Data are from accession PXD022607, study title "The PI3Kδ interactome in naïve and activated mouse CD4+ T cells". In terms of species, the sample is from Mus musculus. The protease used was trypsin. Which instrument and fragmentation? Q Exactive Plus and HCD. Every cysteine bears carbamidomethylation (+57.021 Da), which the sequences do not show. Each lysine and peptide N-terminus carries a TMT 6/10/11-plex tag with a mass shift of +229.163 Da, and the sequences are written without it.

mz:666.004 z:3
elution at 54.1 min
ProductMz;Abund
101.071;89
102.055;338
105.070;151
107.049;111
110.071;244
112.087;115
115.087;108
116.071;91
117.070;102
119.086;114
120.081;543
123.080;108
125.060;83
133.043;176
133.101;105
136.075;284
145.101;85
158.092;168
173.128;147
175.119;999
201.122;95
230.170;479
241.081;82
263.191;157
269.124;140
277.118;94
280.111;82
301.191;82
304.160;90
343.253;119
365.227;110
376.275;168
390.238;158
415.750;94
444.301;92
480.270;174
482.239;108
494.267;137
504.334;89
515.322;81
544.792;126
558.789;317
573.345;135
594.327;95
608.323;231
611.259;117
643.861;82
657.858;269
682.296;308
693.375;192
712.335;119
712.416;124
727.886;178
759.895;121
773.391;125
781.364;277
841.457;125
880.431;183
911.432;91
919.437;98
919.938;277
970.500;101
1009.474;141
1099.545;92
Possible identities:
1) LTEREEEVVACFER (confidence 0.99)
Chemical formula: C82[13C]4H139N22[15N]O29S
Calculated monoisotopic mass: 1994.9934 Da
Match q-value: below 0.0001
Observed mass: 1994.990 Da
Residues the ladder does not order: none
Assignments:
175.119,y1
120.081,F immonium
230.170,whole tag
102.055,E immonium
558.789,b7^2+
682.296,y5
781.364,y6
657.858,b9^2+
608.323,b8^2+
693.375,b10^2+
880.431,y7
133.043,C(cam) immonium
158.092,y1-17
1009.474,y8
494.267,b6^2+
573.345,b3
773.391,b11^2+
841.457,b5-17
712.416,b4-17
343.253,b1
712.335,y11^2+
611.259,y4
112.087,R-17 immonium
365.227,b4^2+
970.500,b6-17
277.118,int FE
444.301,b2
1099.545,b7-17
304.160,y2